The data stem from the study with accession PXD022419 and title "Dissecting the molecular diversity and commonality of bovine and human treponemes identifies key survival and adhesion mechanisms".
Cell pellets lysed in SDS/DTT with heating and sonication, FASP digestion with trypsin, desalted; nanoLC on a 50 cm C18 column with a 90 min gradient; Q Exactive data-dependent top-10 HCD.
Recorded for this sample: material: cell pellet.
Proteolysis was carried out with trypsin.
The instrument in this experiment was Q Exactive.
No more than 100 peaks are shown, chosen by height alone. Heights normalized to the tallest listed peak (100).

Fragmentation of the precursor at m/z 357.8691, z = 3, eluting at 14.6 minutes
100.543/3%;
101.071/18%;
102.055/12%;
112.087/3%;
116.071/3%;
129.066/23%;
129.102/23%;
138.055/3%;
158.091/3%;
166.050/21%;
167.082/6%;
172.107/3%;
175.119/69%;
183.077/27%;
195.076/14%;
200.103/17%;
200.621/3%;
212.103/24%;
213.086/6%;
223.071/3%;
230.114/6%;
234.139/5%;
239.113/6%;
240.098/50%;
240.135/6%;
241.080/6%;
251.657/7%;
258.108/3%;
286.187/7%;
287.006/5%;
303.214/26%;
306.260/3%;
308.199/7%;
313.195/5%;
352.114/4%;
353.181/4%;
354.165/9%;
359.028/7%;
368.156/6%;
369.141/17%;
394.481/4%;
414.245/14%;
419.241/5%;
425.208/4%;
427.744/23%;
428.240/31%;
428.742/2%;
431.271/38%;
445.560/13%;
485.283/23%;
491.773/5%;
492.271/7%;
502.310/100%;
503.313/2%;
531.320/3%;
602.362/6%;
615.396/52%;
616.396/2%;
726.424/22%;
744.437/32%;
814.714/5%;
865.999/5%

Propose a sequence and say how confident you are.
AQQELAQKR [99%]

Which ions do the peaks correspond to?
y4: 502.310
y1: 175.119
y5: 615.396
internal QE-H2O: 240.098
y3: 431.271
y6: 744.437
y7-NH3^2+: 428.240
b2-NH3: 183.077
y2: 303.214
y7-H2O^2+: 427.744
y4-NH3: 485.283
y6-H2O: 726.424
Q immonium: 101.071
b2: 200.103
y3-NH3: 414.245
E immonium: 102.055
y4^2+: 251.657
y5^2+: 308.199
y8-NH3^2+: 492.271
y2-NH3: 286.187
internal QE-CO: 230.114
y8-H2O^2+: 491.773
internal QE: 258.108
R-NH3 immonium: 112.087
y1-NH3: 158.091
a2: 172.107
y4 isotope: 503.313
y5 isotope: 616.396
y7-NH3^2+ isotope: 428.742

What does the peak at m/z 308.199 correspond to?
The ion observed at m/z 308.199 is y5^2+. It represents the last 5 residues (LAQKR), charge 2+.

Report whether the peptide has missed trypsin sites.
1 altogether: after K8.

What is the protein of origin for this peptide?
Tetratricopeptide repeat protein (Modular protein) (TPHV1_40136, A0A0B7GVW0, Treponema phagedenis), residues 201 to 209 (not unique: other genes encoding it, 1).